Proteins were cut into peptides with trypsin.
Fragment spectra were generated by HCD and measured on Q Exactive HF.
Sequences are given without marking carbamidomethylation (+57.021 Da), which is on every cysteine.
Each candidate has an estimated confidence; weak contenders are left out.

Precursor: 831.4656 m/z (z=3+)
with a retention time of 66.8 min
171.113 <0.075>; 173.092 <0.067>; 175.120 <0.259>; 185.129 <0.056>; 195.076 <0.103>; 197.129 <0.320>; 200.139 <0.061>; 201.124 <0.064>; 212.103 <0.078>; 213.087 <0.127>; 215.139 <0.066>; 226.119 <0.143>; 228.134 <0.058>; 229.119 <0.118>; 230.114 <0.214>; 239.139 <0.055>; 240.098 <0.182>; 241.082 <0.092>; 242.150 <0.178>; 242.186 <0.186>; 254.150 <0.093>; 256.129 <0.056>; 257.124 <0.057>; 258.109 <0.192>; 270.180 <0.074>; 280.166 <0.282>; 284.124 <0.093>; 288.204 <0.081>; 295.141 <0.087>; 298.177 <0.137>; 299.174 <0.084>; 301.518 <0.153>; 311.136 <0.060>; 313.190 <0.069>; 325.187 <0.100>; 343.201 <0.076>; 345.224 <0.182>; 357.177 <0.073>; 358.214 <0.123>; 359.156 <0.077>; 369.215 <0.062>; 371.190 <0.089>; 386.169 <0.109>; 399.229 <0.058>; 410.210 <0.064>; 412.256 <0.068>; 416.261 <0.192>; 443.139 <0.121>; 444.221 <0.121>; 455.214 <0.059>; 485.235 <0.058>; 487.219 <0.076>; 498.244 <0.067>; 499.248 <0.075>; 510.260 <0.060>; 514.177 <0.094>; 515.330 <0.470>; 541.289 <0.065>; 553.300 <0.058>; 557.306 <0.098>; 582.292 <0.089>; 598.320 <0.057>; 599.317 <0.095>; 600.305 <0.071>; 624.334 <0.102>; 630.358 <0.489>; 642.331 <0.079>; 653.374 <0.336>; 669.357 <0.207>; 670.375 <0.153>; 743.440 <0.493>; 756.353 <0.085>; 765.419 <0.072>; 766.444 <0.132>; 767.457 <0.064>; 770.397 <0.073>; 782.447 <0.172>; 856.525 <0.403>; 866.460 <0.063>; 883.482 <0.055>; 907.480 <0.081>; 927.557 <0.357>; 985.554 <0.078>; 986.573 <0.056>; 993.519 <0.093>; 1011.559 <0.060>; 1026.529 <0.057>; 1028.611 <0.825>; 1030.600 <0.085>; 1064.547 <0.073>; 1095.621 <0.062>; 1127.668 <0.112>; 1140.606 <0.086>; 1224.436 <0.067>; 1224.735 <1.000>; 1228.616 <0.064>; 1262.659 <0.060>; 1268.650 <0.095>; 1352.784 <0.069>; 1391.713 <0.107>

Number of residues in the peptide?
Peptide length = 24 residues.

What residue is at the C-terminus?
Arginine (R).

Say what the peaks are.
171.113 (internal AV) | 173.092 (internal TA) | 175.120 (y1) | 185.129 (internal AL) | 197.129 (internal PV) | 201.124 (internal VT) | 212.103 (internal TQ-H2O) | 215.139 (internal LT) | 226.119 (internal QP) | 228.134 (internal VAG) | 229.119 (internal VE) | 230.114 (internal TQ) | 240.098 (internal EQ-H2O) | 242.150 (b3) | 258.109 (internal EQ) | 280.166 (internal PVT-H2O) | 288.204 (y2) | 298.177 (internal PVT) | 325.187 (internal QPV) | 345.224 (y3) | 357.177 (internal VEQ) | 359.156 (internal TQE) | 369.215 (internal PVTA) | 371.190 (b4) | 386.169 (internal QEQ) | 399.229 (y4-NH3) | 412.256 (internal QGLL) | 416.261 (y4) | 499.248 (b5) | 515.330 (y5) | 630.358 (y6) | 669.357 (b7) | 743.440 (y7) | 765.419 (b8-NH3) | 782.447 (b8) | 856.525 (y8) | 866.460 (b9-NH3) | 883.482 (b9) | 927.557 (y9) | 993.519 (b10-H2O) | 1011.559 (b10) | 1028.611 (y10) | 1127.668 (y11) | 1140.606 (b11) | 1224.735 (y12) | 1268.650 (b12) | 1352.784 (y13)

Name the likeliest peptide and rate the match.
AAVEQGLLTQEQPVTALLDVAGIR
Certainty: 99%

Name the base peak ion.
Ion y12 is the peak at m/z 1224.735: the last 12 residues (PVTALLDVAGIR), charge 1+.

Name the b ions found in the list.
b3, b4, b5, b7, b8, b9, b10, b11 and b12.